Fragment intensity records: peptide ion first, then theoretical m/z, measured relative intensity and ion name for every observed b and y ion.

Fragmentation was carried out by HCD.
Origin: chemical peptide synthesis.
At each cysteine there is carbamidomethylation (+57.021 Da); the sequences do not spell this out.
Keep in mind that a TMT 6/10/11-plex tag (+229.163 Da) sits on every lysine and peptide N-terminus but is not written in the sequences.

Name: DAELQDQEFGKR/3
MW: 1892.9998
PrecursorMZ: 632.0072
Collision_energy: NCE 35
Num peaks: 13
175.119 19 y1+
345.197 23 b1+
368.737 38 y4++
416.234 8 b2+
497.288 100 y6++
545.277 31 b3+
554.801 4 y7++
658.361 15 b4+
675.372 8 y9++
775.412 12 y11++
786.419 4 b5+
860.451 8 b11++
901.446 19 b6+

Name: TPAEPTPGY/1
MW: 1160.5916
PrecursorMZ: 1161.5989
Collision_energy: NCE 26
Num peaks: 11
331.218 22 b1+
336.155 18 y3+
437.203 1 y4+
499.308 10 b3+
534.256 16 y5+
628.350 100 b4+
663.298 3 y6+
725.403 6 b5+
826.451 56 b6+
831.388 52 y8+
980.525 6 b8+

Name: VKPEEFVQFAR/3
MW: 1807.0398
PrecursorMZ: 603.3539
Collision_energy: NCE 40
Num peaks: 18
175.119 66 y1+
246.156 11 y2+
329.239 55 b1+
343.752 45 b2++
393.224 13 y3+
456.800 25 b4++
521.321 99 b5++
561.783 5 y9++
594.855 100 b6++
620.352 15 y5+
644.389 65 b7++
708.419 44 b8++
740.411 39 y10++
767.420 31 y6+
896.462 22 y7+
1122.558 67 y9+
1188.703 4 b6+
1479.816 8 y10+

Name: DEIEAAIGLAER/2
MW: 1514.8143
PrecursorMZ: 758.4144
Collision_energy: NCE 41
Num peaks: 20
175.119 100 y1+
304.162 8 y2+
345.197 61 b1+
375.199 8 y3+
474.240 72 b2+
488.283 5 y4+
545.304 14 y5+
587.324 27 b3+
658.388 7 y6+
716.366 46 b4+
729.425 8 y7+
787.404 50 b5+
800.462 26 y8+
858.441 55 b6+
929.505 11 y9+
971.525 9 b7+
1028.546 18 b8+
1042.589 12 y10+
1141.630 2 b9+
1171.632 13 y11+

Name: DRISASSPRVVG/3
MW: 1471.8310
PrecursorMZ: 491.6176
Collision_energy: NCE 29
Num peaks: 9
175.108 25 y2+
251.153 100 b2++
264.169 25 y5++
345.197 25 b1+
351.211 25 b4++
473.761 75 b7++
527.330 50 y5+
564.828 50 y11++
701.394 50 y7+

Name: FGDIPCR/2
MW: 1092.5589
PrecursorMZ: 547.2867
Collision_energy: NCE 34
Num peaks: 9
175.119 18 y1+
377.239 5 b1+
432.202 11 y3+
434.260 2 b2+
545.286 81 y4+
549.287 100 b3+
662.371 29 b4+
717.335 7 y6+
919.455 5 b6+

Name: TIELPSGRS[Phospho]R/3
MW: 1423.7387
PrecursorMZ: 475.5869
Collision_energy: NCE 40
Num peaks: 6
175.119 18 y1+
331.218 21 b1+
444.302 46 b2+
573.345 100 b3+
686.429 13 b4+
739.325 2 y6+

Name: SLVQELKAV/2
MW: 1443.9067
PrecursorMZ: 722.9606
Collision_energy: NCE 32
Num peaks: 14
317.202 28 b1+
430.286 45 b2+
529.355 47 b3+
546.381 25 y3+
628.903 100 b7++
657.413 24 b4+
659.465 32 y4+
664.421 83 b8++
786.456 29 b5+
788.508 21 y5+
899.540 21 b6+
916.567 40 y6+
1015.635 24 y7+
1128.719 12 y8+

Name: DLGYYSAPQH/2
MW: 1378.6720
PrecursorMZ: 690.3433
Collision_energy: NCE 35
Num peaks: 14
156.077 100 y1+
284.135 5 y2+
345.197 14 b1+
381.188 38 y3+
452.225 5 y4+
458.281 9 b2+
515.303 18 b3+
539.257 2 y5+
678.366 38 b4+
841.429 24 b5+
928.461 32 b6+
999.498 28 b7+
1096.551 1 b8+
1224.610 6 b9+

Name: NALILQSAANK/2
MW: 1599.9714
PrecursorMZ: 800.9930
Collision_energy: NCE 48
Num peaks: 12
344.213 79 b1+
376.276 13 y1+
415.250 100 b2+
490.319 7 y2+
528.334 65 b3+
561.356 5 y3+
632.393 3 y4+
641.418 19 b4+
719.425 4 y5+
754.502 5 b5+
847.484 2 y6+
882.561 2 b6+